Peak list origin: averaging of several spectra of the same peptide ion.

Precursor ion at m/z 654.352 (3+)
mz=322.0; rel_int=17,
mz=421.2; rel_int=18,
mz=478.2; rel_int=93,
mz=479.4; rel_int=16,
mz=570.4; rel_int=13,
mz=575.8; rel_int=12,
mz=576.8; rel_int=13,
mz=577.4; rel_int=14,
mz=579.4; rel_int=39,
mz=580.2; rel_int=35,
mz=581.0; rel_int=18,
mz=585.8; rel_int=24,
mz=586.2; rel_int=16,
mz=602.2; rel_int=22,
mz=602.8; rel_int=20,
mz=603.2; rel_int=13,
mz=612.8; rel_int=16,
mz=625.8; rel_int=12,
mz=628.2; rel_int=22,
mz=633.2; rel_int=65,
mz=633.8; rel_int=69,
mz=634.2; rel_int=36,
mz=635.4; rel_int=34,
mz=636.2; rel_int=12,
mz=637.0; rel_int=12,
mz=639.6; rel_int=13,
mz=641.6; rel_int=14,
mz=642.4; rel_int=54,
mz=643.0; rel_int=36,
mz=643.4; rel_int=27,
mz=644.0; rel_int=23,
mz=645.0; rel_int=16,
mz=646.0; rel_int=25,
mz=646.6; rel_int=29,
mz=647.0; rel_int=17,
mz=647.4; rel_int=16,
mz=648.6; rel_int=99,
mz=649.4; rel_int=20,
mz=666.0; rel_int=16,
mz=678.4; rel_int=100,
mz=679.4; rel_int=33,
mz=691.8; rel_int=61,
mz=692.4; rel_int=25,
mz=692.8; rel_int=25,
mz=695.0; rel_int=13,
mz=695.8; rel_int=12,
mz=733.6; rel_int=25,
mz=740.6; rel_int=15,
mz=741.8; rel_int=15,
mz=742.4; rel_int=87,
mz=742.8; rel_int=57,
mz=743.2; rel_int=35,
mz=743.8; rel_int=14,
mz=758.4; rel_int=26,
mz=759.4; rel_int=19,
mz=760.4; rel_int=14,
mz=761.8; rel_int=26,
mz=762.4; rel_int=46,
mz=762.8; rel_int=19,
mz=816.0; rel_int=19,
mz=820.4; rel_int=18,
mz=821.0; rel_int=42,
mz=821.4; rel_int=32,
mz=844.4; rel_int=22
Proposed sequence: C[Carbamidomethyl]IIEEIPVDTLVTGVFR
Match confidence: 99%
Modified residues: carbamidomethylation on C1; Elemental formula: C88H145N21O27S; Matched intensity: 38%; Cleavages seen: 8 of 16; Residues the ladder does not order: C1-I2, I3-I6, P7-T10, F16-R17
Ions assigned: y2 = 322.0, y3 = 421.2, y4 = 478.2, y4+i = 479.4, y5 = 579.4, b10(2+) = 585.8, b11(2+) = 642.4, prec-18(3+) = 648.6, y6 = 678.4, y6+i = 679.4, b12(2+) = 691.8, b13(2+) = 742.4, b6 = 758.4, b15(2+) = 820.4, y15(2+) = 844.4

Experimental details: The specimen is from Danio rerio. Fragmented by CID. Expect fragment mass errors of up to 0.5 m/z.